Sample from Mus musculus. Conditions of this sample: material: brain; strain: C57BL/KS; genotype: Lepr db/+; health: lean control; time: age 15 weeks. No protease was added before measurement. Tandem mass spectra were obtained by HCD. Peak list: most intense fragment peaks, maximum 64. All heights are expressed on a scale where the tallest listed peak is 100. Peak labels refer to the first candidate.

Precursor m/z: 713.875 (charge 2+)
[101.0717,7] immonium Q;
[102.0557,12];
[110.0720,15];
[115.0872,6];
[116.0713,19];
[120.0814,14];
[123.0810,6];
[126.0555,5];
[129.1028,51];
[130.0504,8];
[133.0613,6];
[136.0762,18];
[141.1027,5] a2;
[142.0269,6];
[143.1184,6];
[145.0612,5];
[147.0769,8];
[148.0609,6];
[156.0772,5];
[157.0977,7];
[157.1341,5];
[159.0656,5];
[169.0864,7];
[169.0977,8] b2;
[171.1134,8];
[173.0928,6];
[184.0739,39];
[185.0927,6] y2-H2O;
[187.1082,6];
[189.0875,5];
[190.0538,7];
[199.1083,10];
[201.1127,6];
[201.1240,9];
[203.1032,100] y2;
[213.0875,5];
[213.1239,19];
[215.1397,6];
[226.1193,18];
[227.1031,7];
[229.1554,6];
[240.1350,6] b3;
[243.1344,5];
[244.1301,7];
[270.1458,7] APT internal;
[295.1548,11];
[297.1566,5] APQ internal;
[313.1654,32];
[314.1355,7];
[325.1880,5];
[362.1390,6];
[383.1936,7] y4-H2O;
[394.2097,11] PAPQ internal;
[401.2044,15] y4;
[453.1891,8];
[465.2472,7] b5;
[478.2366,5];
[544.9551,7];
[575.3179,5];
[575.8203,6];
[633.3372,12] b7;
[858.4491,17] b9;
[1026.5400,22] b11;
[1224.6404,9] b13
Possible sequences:
1. APAPQPAPQPAPTPS (confidence 99%)
Elemental formula: C64H99N17O20; Theoretical neutral mass: 1425.7252 Da; Share of listed intensity explained: 34%; Cleavages seen: 7 of 14; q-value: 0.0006; From protein: Synapsin-2 (Syn2, Q64332); Protein's organism: Mus musculus; Neutral mass: 1425.735 Da; Order not shown by the fragments: A1-P2, P4-Q5, P6-A7, P8-Q9, P10-A11, P12-T13, P14-S15